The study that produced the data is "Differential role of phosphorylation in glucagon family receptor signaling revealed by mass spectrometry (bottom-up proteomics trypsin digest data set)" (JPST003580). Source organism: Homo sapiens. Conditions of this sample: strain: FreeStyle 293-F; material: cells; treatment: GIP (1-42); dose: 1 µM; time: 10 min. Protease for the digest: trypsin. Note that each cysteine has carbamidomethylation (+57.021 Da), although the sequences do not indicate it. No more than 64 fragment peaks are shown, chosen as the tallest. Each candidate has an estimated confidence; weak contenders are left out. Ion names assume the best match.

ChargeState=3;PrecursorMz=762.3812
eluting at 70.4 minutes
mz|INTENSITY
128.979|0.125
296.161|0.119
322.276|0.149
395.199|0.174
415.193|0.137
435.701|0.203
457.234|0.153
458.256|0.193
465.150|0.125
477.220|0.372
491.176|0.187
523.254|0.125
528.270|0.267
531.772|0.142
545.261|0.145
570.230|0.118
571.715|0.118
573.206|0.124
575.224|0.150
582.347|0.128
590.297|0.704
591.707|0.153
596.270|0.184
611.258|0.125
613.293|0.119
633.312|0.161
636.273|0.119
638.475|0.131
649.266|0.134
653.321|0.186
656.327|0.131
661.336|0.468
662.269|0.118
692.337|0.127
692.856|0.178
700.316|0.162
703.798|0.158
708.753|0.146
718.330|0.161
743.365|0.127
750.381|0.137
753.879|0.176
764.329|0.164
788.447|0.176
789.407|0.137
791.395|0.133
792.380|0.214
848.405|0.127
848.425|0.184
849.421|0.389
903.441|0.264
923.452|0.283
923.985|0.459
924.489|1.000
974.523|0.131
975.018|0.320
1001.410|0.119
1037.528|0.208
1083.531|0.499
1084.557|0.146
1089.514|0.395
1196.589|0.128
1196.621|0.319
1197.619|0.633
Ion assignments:
y7^2+: 395.199
b4: 415.193
y4: 477.220
b5: 528.270
y9^2+: 545.261
y5: 590.297
y6: 661.336
b7: 700.316
y7: 789.407
y8: 903.441
b11: 1083.531
y9: 1089.514
b12: 1196.621
Top candidate: PGPYLGDQALALWNQALAACR
P(correct): 90%
Other possibilities: n/a
Formula: C102H157N29O29S | Calculated mass: 2284.1423 Da | Source protein: Gastric inhibitory polypeptide receptor (GIPR, P48546) | Measured neutral mass: 2284.122 Da | Stretches of unproven order: P1-Y4, G6-D7, Q8-A11, A18-R21